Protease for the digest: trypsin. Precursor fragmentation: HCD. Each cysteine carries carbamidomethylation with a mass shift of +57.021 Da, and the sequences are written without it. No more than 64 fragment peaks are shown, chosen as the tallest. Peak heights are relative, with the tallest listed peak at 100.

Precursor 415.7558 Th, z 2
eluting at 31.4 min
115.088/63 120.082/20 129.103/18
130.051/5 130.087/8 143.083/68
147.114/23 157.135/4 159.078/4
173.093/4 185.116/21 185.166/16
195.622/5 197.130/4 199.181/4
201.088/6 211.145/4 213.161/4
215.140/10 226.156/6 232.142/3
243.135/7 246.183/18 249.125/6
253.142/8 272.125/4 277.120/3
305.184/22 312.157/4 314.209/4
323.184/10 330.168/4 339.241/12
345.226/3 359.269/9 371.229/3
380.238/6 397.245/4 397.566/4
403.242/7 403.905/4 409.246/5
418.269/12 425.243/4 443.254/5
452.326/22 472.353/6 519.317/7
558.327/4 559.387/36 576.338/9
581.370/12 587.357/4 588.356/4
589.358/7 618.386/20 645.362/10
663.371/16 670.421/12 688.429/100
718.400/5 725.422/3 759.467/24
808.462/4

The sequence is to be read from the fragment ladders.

The precursor's neutral mass is 829.497 Da, given m/z 415.7558 and charge 2+.

y series read C-terminus first; origin at water plus a proton (19.018):
y1 147.114: +128.096 = K
y2 246.183: +99.069 = V
y3 359.269: +113.086 = L/I
y4 472.353: +113.084 = L/I
y5 559.387: +87.034 = S
y6 688.429: +129.042 = E
y7 759.467: +71.038 = A
Intact peptide (MH+) less the final y ion: 71.04 = A

b ladder, read from the N-terminal end, beginning with a proton (1.007):
b2 143.083: +142.076 = perhaps A + A
b3 272.125: +129.042 = E

The peptide comes out as AAESLLVK, calculated mass 829.491 Da. The ladders do not distinguish L from I.

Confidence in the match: secure, 99%
Identified fragments: 688.429 -> y6, 143.083 -> b2, 115.088 -> a2, 559.387 -> y5, 759.467 -> y7, 147.114 -> y1, 129.103 -> y1-H2O, 246.183 -> y2, 185.166 -> int LV-CO, 670.421 -> y6-H2O, 359.269 -> y3, 130.087 -> y1-NH3, 201.088 -> int AE, 380.238 -> y7++, 472.353 -> y4, 443.254 -> int ESLL, 213.161 -> int LV, 272.125 -> b3, 173.093 -> int AE-CO, 330.168 -> int ESL, 314.209 -> int SLL, 312.157 -> int ESL-H2O, 371.229 -> y7-H2O++